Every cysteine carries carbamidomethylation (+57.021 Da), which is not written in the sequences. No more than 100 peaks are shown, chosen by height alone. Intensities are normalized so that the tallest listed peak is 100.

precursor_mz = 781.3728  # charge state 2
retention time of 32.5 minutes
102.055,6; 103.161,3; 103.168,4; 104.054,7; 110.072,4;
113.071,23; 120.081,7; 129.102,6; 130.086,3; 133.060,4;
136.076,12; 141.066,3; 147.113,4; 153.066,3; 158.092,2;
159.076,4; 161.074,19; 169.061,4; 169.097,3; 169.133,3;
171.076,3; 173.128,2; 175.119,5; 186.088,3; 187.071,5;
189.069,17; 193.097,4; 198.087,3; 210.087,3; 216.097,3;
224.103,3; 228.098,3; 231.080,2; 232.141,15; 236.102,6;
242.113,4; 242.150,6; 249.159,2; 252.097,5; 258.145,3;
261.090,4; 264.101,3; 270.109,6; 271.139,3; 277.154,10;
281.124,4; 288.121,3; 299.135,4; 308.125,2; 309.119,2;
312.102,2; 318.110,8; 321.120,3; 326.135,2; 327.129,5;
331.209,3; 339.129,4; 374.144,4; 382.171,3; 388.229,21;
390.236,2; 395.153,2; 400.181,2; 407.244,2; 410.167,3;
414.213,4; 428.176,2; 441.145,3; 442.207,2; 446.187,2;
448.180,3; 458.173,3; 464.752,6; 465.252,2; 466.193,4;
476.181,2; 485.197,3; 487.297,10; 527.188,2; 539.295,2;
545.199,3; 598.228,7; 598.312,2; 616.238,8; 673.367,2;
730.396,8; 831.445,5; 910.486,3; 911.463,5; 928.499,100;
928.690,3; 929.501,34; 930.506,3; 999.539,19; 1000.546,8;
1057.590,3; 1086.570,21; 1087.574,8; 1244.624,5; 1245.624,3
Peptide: GMEGTSAPTGWVGVGR (secure, 99%)
Modifications: none | Matched intensity: 63% | Bonds covered: 13 of 15 | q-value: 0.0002 | From protein: Transferrin receptor protein 1 (tfr1a, A0A1S3QWQ7) | Stretches of unproven order: G1-M2, G4-T5
Identified fragments:
175.12	y1
232.14	y2
331.21	y3
388.23	y4
487.30	y5
673.37	y6
730.40	y7
831.45	y8
928.50	y9
464.75	y9++
999.54	y10
1086.57	y11
1244.62	y13
189.07	b2
318.11	b3
476.18	b5
158.09	y1-NH3
910.49	y9-H2O
911.46	y9-NH3
458.17	b5-H2O
545.20	b6-H2O
616.24	b7-H2O
161.07	a2
141.07	GT-H2O internal
159.08	GT internal
169.06	EG-H2O internal
169.10	AP internal
187.07	EG internal
261.09	ME internal
270.11	EGT-H2O internal
288.12	EGT internal
442.21	PTGW internal
102.06	immonium E
104.05	immonium M
465.25	y9++ isotope
929.50	y9 isotope
930.51	y9 2nd isotope
1000.55	y10 isotope
1087.57	y11 isotope
1245.62	y13 isotope

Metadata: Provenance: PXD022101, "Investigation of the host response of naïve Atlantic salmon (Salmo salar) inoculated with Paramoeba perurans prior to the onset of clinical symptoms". Source species: Salmo salar. Digested with trypsin. The measurements used Q Exactive as the mass spectrometer and HCD for fragmentation.